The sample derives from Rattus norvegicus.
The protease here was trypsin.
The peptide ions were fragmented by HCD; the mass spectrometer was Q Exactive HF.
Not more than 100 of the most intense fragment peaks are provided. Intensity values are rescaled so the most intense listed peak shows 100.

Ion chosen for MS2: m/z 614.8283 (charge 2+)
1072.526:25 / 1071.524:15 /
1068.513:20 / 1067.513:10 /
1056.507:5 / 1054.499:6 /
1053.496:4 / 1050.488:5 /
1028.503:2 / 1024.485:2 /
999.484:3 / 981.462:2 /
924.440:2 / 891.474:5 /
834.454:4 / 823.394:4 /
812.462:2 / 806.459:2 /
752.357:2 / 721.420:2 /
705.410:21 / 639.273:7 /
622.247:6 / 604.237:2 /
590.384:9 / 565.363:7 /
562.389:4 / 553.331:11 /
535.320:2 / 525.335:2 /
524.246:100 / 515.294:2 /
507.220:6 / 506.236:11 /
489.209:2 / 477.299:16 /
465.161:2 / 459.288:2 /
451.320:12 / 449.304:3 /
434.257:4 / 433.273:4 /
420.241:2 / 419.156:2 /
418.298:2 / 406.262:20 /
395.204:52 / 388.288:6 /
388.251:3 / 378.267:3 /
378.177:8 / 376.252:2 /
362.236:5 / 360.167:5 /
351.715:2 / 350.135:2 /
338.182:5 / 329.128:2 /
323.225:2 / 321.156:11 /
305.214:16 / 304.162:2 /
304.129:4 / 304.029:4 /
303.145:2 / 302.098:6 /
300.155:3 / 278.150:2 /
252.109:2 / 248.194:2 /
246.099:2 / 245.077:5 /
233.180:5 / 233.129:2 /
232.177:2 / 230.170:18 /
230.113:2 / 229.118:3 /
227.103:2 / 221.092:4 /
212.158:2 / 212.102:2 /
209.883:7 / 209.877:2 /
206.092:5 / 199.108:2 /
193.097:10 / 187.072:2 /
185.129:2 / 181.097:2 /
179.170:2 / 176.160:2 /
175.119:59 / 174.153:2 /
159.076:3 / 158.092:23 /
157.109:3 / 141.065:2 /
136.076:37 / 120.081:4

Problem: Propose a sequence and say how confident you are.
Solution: [+304.2071]-TAIDEGYR
Match confidence: 0.99
Alternative assignments: none

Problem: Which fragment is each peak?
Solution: immonium Y at 136.076; y(1)-H2O at 157.109; y(1)-NH3 at 158.092; internal EG-CO at 159.076; y(1) at 175.119; internal AI at 185.129; internal EG at 187.072; internal GY-CO at 193.097; internal GY at 221.092; internal ID at 229.118; internal DE at 245.077; internal AID at 300.155; internal DEG at 302.098; whole tag at 305.214; y(2)-NH3 at 321.156; y(2) at 338.182; internal EGY at 350.135; y(3)-NH3 at 378.177; a(1) at 378.267; y(3) at 395.204; b(1) at 406.262; a(2) at 449.304; b(2)-H2O at 459.288; internal DEGY at 465.161; b(2) at 477.299; y(4)-H2O at 506.236; y(4)-NH3 at 507.220; y(4) at 524.246; a(3) at 562.389; b(3) at 590.384; y(5)-NH3 at 622.247; y(5) at 639.273; b(4) at 705.410; y(6) at 752.357; a(5) at 806.459; y(7) at 823.394; b(5) at 834.454; b(6) at 891.474

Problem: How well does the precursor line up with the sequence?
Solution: The calculated m/z comes out at 614.8283, for an error of 0.0 ppm.

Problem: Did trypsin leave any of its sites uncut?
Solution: None were missed.

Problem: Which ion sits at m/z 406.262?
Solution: m/z 406.262 is b(1): the first residue (T), charge 1+.